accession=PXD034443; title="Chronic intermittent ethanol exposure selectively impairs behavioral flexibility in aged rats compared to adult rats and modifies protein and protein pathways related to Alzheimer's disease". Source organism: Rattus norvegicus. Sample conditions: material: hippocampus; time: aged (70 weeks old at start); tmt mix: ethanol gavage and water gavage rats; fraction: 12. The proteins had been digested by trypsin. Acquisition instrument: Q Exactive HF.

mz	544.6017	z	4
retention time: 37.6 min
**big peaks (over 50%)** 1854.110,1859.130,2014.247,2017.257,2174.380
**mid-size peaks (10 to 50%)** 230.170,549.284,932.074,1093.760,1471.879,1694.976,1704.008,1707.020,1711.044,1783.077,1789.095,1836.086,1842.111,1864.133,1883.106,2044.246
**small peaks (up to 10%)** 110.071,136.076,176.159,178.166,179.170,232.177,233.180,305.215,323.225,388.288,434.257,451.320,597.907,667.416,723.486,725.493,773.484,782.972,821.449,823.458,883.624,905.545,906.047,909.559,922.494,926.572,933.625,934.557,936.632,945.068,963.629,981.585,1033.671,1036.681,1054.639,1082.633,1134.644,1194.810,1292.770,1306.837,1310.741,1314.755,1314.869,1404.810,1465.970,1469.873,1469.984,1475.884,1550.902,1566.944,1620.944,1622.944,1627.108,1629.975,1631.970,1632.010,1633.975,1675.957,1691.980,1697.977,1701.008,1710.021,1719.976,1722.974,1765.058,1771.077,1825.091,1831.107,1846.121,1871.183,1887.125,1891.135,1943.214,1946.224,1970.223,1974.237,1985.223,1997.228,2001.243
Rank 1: (tmtpro)-EDK(tmtpro)TPLK(tmtpro)K(tmtpro) [fairly high]
Precursor mass error: -0.2 ppm; Intensity explained: 7%; Cleavages seen: 6 of 7; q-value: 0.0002; Taxon: Rattus norvegicus; Order taken from the database: P5-L6
Peaks accounted for:
1093.76: y4
549.28: b2
451.32: y1
1082.63: b4
305.22: intact tag
434.26: b1
1627.11: y6
981.59: b3
1292.77: b6
1054.64: a4
597.91: y5++
883.62: y2
1194.81: y5